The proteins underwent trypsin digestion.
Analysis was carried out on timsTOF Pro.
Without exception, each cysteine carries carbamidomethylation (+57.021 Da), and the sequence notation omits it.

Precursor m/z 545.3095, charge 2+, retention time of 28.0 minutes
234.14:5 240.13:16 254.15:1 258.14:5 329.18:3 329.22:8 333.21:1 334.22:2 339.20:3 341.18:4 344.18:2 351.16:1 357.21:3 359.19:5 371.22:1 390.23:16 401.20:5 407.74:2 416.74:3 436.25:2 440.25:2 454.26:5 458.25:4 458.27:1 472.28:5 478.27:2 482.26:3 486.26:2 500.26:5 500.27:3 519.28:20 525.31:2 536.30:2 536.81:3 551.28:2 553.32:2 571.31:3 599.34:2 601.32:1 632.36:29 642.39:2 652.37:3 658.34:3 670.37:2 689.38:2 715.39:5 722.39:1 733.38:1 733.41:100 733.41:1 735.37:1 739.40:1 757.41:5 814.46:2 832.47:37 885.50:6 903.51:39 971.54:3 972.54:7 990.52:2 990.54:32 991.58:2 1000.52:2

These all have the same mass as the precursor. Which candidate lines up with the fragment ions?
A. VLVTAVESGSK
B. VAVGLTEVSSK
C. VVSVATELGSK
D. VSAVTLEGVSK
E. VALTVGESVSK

It's D: VSAVTLEGVSK.

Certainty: very strong, 99%
Marked peaks: 234.14 y2, 240.13 b3-H2O, 258.14 b3, 329.22 a4, 333.21 y3, 339.20 b4-H2O, 344.18 internal TLE, 357.21 b4, 359.19 internal SAVT, 390.23 y4, 401.20 internal TLEG, 407.74 y8-H2O(2+), 416.74 y8(2+), 440.25 b5-H2O, 458.25 b5, 519.28 y5, 536.30 prec-H2O(2+), 536.81 prec-H2O(2+) M+1, 632.36 y6, 715.39 y7-H2O, 733.41 y7, 739.40 b8-H2O, 757.41 b8, 814.46 y8-H2O, 832.47 y8, 885.50 y9-H2O, 903.51 y9, 972.54 y10-H2O, 990.54 y10